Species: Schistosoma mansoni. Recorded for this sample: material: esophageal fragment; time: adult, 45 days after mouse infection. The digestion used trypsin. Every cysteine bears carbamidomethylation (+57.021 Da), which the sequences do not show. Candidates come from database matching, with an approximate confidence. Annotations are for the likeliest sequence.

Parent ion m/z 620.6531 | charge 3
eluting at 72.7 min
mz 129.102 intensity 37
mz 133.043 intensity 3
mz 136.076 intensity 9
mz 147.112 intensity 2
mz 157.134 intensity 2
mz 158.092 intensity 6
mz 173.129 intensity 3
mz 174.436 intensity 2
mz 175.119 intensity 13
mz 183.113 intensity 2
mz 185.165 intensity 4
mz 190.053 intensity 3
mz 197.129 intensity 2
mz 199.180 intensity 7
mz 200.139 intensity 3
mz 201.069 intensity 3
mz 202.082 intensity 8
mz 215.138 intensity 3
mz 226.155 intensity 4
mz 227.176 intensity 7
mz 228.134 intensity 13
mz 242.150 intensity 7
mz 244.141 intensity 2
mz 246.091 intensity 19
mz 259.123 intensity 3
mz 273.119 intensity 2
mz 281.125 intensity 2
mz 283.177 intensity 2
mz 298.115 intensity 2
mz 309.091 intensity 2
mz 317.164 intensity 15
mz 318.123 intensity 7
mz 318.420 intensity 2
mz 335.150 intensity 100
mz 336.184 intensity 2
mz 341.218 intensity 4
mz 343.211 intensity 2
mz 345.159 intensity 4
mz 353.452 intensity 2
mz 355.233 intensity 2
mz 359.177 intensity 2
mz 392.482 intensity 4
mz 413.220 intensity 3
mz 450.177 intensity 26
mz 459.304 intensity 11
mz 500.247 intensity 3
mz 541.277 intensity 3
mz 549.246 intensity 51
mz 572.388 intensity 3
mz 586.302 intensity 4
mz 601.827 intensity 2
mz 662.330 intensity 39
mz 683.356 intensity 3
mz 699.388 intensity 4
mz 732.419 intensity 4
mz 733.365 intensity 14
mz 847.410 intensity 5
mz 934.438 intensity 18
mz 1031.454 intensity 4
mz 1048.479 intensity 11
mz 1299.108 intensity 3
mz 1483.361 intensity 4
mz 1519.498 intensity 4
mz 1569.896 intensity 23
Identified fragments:
- 175.119: y(1)+
- 335.150: y(2)+
- 450.177: y(3)+
- 549.246: y(4)+
- 662.330: y(5)+
- 733.365: y(6)+
- 847.410: y(7)+
- 934.438: y(8)+
- 1048.479: y(9)+
- 246.091: b(3)+
- 345.159: b(4)+
- 586.302: b(6)+
- 699.388: b(7)+
- 158.092: y(1)-NH3+
- 318.123: y(2)-NH3+
- 1031.454: y(9)-NH3+
- 317.164: a(4)+
- 199.180: int(LL-CO)
- 200.139: int(VQ-CO)
- 202.082: int(NS)
- 227.176: int(LL)
- 228.134: int(VQ)
- 242.150: int(QL)
- 273.119: int(SNA)
- 341.218: int(VQL)
- 355.233: int(QLL)
- 359.177: int(MVQ)
- 133.043: imm C(cam)
Peptide: GGMVQLLLNSNALVDCR
Assignment confidence: secure
Alternatives: none close
Formula: C77H134N24O25S2; Calculated mass: 1858.9393 Da; Share of listed intensity explained: 71%; Backbone bonds with an ion: 13 of 16; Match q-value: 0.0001